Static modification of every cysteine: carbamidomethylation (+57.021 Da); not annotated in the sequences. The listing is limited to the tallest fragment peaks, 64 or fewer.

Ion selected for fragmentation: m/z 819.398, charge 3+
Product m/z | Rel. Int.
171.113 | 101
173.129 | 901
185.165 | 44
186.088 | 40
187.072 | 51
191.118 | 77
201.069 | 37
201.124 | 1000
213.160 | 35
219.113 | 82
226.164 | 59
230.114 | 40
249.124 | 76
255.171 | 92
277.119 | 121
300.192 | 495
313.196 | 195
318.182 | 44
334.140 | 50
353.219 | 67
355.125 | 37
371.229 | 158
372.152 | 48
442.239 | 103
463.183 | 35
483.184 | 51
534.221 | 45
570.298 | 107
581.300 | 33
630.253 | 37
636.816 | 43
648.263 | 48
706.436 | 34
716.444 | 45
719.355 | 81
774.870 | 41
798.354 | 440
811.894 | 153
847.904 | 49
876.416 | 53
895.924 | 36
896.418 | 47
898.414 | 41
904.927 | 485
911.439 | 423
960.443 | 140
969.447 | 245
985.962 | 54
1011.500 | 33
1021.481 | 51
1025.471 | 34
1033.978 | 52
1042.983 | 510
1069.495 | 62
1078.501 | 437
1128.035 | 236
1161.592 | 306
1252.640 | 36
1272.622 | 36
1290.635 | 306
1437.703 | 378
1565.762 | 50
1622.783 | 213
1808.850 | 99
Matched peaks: 201.12 is b2 +SL; 300.19 is b3 +V; 371.23 is b4 +A; 774.87 is y13-H2O^2+; 896.42 is y16-H2O^2+; 353.22 is b4-H2O; 173.13 is a2; 318.18 is int. VAF; 334.14 is int. FEG; 372.15 is int. GEGQ; 463.18 is int. FEGE
Leading candidate: SLVAFEGEGQFEKLCQESAKQA, probability 0.60
Observed mass: 2455.172 Da

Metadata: Species: Homo sapiens. The sample: strain: A549; material: cells; treatment: TNF-alpha; extract: diGly ubiquitin remnant enrichment, SCX fractionation; method: SILAC labelling; fraction: 2. Dissociation method: HCD.